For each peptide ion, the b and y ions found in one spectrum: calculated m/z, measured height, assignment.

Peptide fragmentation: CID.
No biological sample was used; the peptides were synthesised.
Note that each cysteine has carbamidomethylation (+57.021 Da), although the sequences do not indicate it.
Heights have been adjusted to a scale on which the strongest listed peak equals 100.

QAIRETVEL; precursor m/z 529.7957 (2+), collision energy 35
200.103, 1 [b2];
235.148, 1 [b4^2];
261.145, 18 [y2];
313.187, 3 [b3];
350.193, 1 [b6^2];
360.213, 6 [y3];
399.727, 4 [b7^2];
430.248, 1 [y7^2];
461.261, 2 [y4];
464.248, 100 [b8^2];
465.766, 1 [y8^2];
469.288, 2 [b4];
590.303, 1 [y5];
598.331, 2 [b5];
699.378, 7 [b6];
746.404, 6 [y6];
798.447, 43 [b7];
859.488, 6 [y7];
927.489, 9 [b8];
930.525, 1 [y8]

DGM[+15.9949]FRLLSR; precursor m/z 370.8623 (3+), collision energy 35
173.056, 9 [b2];
175.119, 15 [y1];
188.121, 3 [y3^2];
244.663, 8 [y4^2];
262.151, 50 [y2];
312.134, 15 [b5^2];
320.091, 9 [b3];
322.714, 33 [y5^2];
368.676, 1 [b6^2];
375.235, 11 [y3];
396.248, 100 [y6^2];
425.218, 8 [b7^2];
467.159, 2 [b4];
469.766, 35 [y7^2];
488.319, 25 [y4];
498.276, 59 [y8^2];
623.261, 4 [b5];
644.420, 1 [y5];
736.345, 2 [b6];
849.429, 1 [b7]

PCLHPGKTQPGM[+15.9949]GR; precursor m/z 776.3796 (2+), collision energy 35
258.091, 6 [b2];
371.175, 11 [b3];
436.197, 1 [y4];
445.729, 1 [y8^2];
446.229, 1 [b8^2];
474.240, 1 [y9^2];
508.234, 47 [b4];
510.258, 1 [b9^2];
522.766, 3 [y10^2];
533.250, 15 [y5];
591.296, 6 [y11^2];
605.286, 2 [b5];
647.838, 7 [y12^2];
660.813, 1 [b12^2];
661.309, 3 [y6];
662.308, 5 [b6];
689.324, 1 [b13^2];
727.853, 12 [y13^2];
762.356, 13 [y7];
790.403, 7 [b7];
890.451, 4 [y8];
891.451, 3 [b8];
947.473, 7 [y9];
1019.509, 18 [b9];
1044.526, 100 [y10];
1116.562, 1 [b10];
1173.583, 1 [b11];
1181.584, 8 [y11];
1294.668, 2 [y12];
1320.619, 1 [b12];
1377.640, 1 [b13];
1454.699, 1 [y13]

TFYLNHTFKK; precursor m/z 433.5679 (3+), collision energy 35
147.113, 1 [y1];
249.123, 11 [b2];
262.166, 1 [y4^2];
275.208, 1 [y2];
330.695, 1 [y5^2];
387.716, 1 [y6^2];
388.690, 1 [b6^2];
412.187, 1 [b3];
439.214, 1 [b7^2];
444.259, 3 [y7^2];
523.324, 1 [y4];
525.271, 1 [b4];
525.790, 100 [y8^2];
576.795, 1 [b9^2];
599.324, 7 [y9^2];
639.314, 1 [b5];
660.383, 1 [y5];
774.426, 1 [y6];
776.373, 1 [b6];
877.420, 1 [b7];
887.510, 1 [y7];
1024.489, 1 [b8]

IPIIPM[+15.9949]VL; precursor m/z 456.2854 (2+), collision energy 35
132.102, 8 [y1];
211.144, 7 [b2];
231.170, 17 [y2];
324.228, 19 [b3];
378.206, 11 [y3];
437.312, 62 [b4];
475.258, 71 [y4];
534.365, 2 [b5];
588.343, 2 [y5];
681.400, 44 [b6];
701.427, 1 [y6];
780.469, 100 [b7];
798.479, 4 [y7]

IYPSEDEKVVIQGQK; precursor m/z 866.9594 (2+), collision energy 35
275.171, 1 [y2];
277.155, 5 [b2];
332.193, 16 [y3];
374.207, 2 [b3];
386.240, 1 [y7^2];
450.287, 1 [y8^2];
460.251, 21 [y4];
461.239, 6 [b4];
481.727, 1 [b8^2];
514.809, 3 [y9^2];
531.261, 2 [b9^2];
572.322, 6 [y10^2];
573.336, 49 [y5];
590.282, 3 [b5];
636.843, 8 [y11^2];
637.337, 39 [b11^2];
672.404, 59 [y6];
680.359, 12 [y12^2];
701.367, 2 [b12^2];
705.309, 13 [b6];
771.472, 40 [y7];
793.907, 7 [b14^2];
810.417, 100 [y14^2];
899.567, 31 [y8];
962.447, 5 [b8];
1028.610, 50 [y9];
1061.515, 26 [b9];
1143.637, 30 [y10];
1160.583, 29 [b10];
1272.679, 9 [y11];
1273.667, 30 [b11];
1359.711, 11 [y12];
1401.726, 13 [b12];
1456.764, 56 [y13];
1458.747, 8 [b13];
1586.806, 6 [b14];
1619.828, 1 [y14]

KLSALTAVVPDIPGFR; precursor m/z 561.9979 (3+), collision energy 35
165.113, 1 [b3^2];
175.119, 1 [y1];
190.108, 1 [y3^2];
200.631, 1 [b4^2];
238.634, 2 [y4^2];
242.186, 1 [b2];
257.173, 1 [b5^2];
295.176, 1 [y5^2];
322.187, 1 [y2];
329.218, 1 [b3];
343.216, 2 [b7^2];
379.209, 3 [y3];
392.750, 23 [b8^2];
400.255, 2 [b4];
401.216, 100 [y7^2];
442.284, 51 [b9^2];
450.751, 11 [y8^2];
476.262, 19 [y4];
490.811, 2 [b10^2];
500.285, 1 [y9^2];
513.340, 4 [b5];
535.803, 2 [y10^2];
548.324, 3 [b11^2];
586.327, 1 [y11^2];
589.346, 3 [y5];
604.866, 15 [b12^2];
614.387, 2 [b6];
653.392, 1 [b13^2];
678.388, 1 [y13^2];
681.903, 1 [b14^2];
685.424, 9 [b7];
704.373, 4 [y6];
755.437, 5 [b15^2];
778.446, 1 [y15^2];
784.493, 38 [b8];
801.425, 95 [y7];
883.561, 50 [b9];
900.494, 3 [y8];
980.614, 1 [b10];
999.562, 1 [y9];
1070.599, 1 [y10];
1095.641, 1 [b11];
1171.647, 1 [y11];
1208.725, 1 [b12];
1305.778, 1 [b13];
1362.799, 1 [b14]

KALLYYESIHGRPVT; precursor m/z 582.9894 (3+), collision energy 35
200.139, 2 [b2];
219.134, 1 [y2];
265.158, 1 [y5^2];
295.189, 3 [b5^2];
313.223, 3 [b3];
316.187, 5 [y3];
333.688, 30 [y6^2];
376.721, 1 [b6^2];
390.230, 3 [y7^2];
426.307, 6 [b4];
433.746, 14 [y8^2];
441.242, 1 [b7^2];
472.288, 4 [y4];
498.267, 3 [y9^2];
529.309, 44 [y5];
541.300, 1 [b9^2];
579.799, 1 [y10^2];
589.371, 3 [b5];
609.830, 9 [b10^2];
638.340, 2 [b11^2];
661.330, 48 [y11^2];
666.368, 40 [y6];
716.391, 6 [b12^2];
717.872, 41 [y12^2];
752.434, 5 [b6];
764.917, 1 [b13^2];
774.414, 65 [y13^2];
779.452, 5 [y7];
809.933, 100 [y14^2];
814.451, 11 [b14^2];
866.484, 8 [y8];
881.477, 5 [b7];
968.509, 5 [b8];
995.527, 4 [y9];
1081.593, 7 [b9];
1158.590, 3 [y10];
1218.652, 1 [b10];
1321.654, 1 [y11];
1434.738, 1 [y12]

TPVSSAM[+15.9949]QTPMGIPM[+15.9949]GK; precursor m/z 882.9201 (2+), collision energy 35
298.176, 4 [b3];
351.170, 2 [y3];
385.208, 6 [b4];
448.222, 100 [y4];
472.240, 2 [b5];
474.238, 2 [y9^2];
543.277, 3 [b6];
561.307, 5 [y5];
618.328, 16 [y6];
647.304, 2 [y12^2];
690.313, 3 [b7];
734.336, 7 [y14^2];
749.368, 4 [y7];
783.870, 6 [y15^2];
818.371, 23 [b8];
832.396, 2 [y16^2];
846.421, 42 [y8];
919.419, 16 [b9];
947.469, 16 [y9];
1016.472, 1 [b10];
1075.527, 6 [y10];
1147.512, 8 [b11];
1204.534, 5 [b12];
1222.563, 11 [y11];
1293.600, 6 [y12];
1317.618, 95 [b13];
1380.632, 5 [y13];
1414.671, 1 [b14];
1467.664, 10 [y14];
1561.706, 6 [b15];
1566.732, 1 [y15];
1618.727, 2 [b16]